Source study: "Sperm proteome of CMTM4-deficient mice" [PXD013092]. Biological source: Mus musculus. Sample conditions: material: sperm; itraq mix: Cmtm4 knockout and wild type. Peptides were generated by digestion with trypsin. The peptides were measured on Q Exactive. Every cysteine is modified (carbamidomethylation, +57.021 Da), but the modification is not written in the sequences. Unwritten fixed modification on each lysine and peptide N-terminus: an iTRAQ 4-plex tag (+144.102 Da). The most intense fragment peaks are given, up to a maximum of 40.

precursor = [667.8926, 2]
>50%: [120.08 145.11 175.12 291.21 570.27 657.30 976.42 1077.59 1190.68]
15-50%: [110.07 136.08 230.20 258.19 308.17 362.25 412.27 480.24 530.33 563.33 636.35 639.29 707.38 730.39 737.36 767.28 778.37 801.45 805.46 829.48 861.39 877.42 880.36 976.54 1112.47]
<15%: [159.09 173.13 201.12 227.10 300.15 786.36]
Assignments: {"imm F": 120.08, "whole tag": 145.11, "y1": 175.12, "a1": 230.20, "b1": 258.19, "internal-GLE": 300.15, "y4": 530.33, "b4": 563.33, "b6": 805.46, "y7": 829.48, "y8": 976.54, "y9": 1077.59}
Suggested sequence: LTFGLEIIER, secure
Elemental formula: C59[13C]3H103N14[15N]O17 | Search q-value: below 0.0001 | Measured neutral mass: 1333.771 Da | Order not shown by the fragments: L5-E6, I7-E9